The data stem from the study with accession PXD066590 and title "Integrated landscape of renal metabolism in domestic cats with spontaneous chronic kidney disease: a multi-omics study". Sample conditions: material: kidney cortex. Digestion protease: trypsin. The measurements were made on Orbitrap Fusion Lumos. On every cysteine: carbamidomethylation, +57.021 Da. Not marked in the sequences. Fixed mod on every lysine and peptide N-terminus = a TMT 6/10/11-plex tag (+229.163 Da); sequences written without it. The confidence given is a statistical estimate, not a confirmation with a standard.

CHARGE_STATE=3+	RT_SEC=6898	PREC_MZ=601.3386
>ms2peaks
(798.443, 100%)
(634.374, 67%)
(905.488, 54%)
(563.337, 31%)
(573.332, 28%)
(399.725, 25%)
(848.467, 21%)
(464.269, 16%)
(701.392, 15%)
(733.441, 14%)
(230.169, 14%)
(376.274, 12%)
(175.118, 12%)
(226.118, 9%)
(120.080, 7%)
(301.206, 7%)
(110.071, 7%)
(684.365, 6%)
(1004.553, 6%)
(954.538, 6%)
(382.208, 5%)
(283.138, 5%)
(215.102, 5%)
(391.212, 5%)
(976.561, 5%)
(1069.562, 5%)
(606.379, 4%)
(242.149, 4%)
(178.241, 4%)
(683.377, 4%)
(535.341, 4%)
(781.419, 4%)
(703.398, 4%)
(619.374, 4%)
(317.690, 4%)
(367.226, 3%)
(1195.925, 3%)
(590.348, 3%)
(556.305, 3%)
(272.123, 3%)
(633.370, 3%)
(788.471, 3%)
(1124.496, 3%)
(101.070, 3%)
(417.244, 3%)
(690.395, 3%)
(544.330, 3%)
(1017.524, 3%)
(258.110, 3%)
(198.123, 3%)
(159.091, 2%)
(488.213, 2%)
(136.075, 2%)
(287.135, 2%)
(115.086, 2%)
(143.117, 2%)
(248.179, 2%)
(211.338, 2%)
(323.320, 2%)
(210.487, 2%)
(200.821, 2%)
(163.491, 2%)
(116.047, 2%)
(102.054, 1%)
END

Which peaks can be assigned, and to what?
175.118 y1, 417.244 y3, 573.332 y5, 701.392 y6, 798.443 y7, 399.725 y7(2+), 954.538 y9, 1069.562 y10, 301.206 b1, 464.269 b2, 563.337 b3, 634.374 b4, 733.441 b5, 848.467 b6, 905.488 b7, 1004.553 b8, 287.135 y2-NH3, 556.305 y5-NH3, 683.377 y6-H2O, 684.365 y6-NH3, 781.419 y7-NH3, 391.212 y7-NH3(2+), 535.341 a3, 606.379 a4, 976.561 a8, 198.123 internal PQ-CO, 215.102 internal VD, 226.118 internal PQ, 272.123 internal VDG, 283.138 internal PQG, 382.208 internal GVPQ, 101.070 immonium Q, 102.054 immonium E, 136.075 immonium Y, 230.169 intact tag

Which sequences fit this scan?
AYVAVDGVPQGVLER
Posterior probability: 99%

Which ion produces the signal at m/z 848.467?
The ion b6 accounts for m/z 848.467: the first 6 residues (AYVAVD), charge 1+.

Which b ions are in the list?
b1, b2, b3, b4, b5, b6, b7 and b8.

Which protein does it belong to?
Beta-galactosidase (GLB1, O19015), residues 444 to 458 (shared; other genes: 1).